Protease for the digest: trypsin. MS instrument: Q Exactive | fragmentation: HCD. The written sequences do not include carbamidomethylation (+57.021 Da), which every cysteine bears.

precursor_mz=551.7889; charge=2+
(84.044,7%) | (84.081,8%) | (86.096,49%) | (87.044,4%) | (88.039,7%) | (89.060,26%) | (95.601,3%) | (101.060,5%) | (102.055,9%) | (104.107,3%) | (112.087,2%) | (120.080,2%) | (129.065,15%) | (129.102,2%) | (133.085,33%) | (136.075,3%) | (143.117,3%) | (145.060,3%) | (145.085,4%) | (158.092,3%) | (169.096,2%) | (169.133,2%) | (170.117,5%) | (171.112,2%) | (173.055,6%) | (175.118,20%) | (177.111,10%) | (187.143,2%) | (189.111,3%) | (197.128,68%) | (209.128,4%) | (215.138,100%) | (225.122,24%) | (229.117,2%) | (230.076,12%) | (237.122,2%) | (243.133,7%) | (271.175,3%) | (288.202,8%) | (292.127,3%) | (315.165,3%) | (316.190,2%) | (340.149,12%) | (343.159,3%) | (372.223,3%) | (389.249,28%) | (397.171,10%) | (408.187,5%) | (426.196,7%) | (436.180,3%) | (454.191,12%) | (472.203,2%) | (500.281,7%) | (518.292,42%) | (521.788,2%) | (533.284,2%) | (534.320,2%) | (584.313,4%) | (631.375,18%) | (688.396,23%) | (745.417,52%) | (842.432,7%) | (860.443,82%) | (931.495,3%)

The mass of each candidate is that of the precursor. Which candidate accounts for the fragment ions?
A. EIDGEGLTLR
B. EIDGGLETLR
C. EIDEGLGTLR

B (EIDGGLETLR). b and y ions matched to peaks: 7 for A, 11 for B and 6 for C.

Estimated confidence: 0.99
Fragment assignments:
- a2, 215.138
- y8, 860.443
- y7, 745.417
- Imm-L/I, 86.096
- y4, 518.292
- y3, 389.249
- b2-H2O, 225.122
- y6, 688.396
- y1, 175.118
- y5, 631.375
- b3-H2O, 340.149
- b5-H2O, 454.191
- internal-DGG, 230.076
- b4-H2O, 397.171
- a1, 102.055
- y2, 288.202
- b2, 243.133
- y4-H2O, 500.281
- Imm-D, 88.039
- Imm-E-H2O, 84.044
- y8-H2O, 842.432
- internal-DG, 173.055
- y2-NH3, 271.175
- internal-DG-CO, 145.060
- y1-NH3, 158.092
- internal-GL-CO, 143.117
- y3-NH3, 372.223
- internal-IDGG, 343.159
- y5 2+, 316.190
- Imm-R-NH3, 112.087
- b5, 472.203
- internal-GL, 171.112
- internal-ID, 229.117